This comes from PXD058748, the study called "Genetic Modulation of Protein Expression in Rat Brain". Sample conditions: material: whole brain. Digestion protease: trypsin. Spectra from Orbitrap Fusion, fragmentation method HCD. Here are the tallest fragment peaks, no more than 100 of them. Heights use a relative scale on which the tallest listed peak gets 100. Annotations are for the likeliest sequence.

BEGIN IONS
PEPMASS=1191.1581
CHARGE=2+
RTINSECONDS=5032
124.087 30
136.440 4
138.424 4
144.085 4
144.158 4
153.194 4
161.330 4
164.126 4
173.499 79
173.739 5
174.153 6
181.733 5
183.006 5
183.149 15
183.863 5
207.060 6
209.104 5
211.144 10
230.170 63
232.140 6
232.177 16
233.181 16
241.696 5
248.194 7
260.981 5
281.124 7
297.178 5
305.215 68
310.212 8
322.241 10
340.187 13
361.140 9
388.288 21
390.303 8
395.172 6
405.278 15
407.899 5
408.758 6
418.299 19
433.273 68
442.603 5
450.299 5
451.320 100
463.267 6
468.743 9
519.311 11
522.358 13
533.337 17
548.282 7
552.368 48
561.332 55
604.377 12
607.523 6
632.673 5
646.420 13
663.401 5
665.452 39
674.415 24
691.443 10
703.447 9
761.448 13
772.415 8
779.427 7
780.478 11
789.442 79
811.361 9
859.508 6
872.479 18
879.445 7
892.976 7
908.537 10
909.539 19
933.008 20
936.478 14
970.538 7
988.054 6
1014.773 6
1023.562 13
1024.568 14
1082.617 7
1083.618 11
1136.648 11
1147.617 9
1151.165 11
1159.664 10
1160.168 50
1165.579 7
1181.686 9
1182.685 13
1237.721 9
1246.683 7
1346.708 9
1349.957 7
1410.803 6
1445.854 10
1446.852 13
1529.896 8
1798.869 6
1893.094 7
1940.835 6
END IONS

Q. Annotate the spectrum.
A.
305.215,cleaved tag
310.212,internal PLV
405.278,a1
433.273,b1
451.320,y1
533.337,a2
552.368,y2
561.332,b2
646.420,a3
665.452,y3
674.415,b3
761.448,a4
772.415,b4-NH3
780.478,y4
789.442,b4
872.479,b5-CH4SO
908.537,y5
936.478,b5
1023.562,y6
1024.568,y6 isotope
1082.617,b7-CH4SO
1136.648,y7
1181.686,b8-CH4SO
1182.685,b8-CH4SO isotope
1445.854,y10
1446.852,y10 isotope

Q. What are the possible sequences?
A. [+304.2071]-QQLDM[+15.9949]PLVLDQDLTK[+304.2071]
Posterior probability: 0.90
Could also be: nothing close

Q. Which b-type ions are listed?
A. b1, b2, b3, b4 and b5.

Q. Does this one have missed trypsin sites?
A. No, none.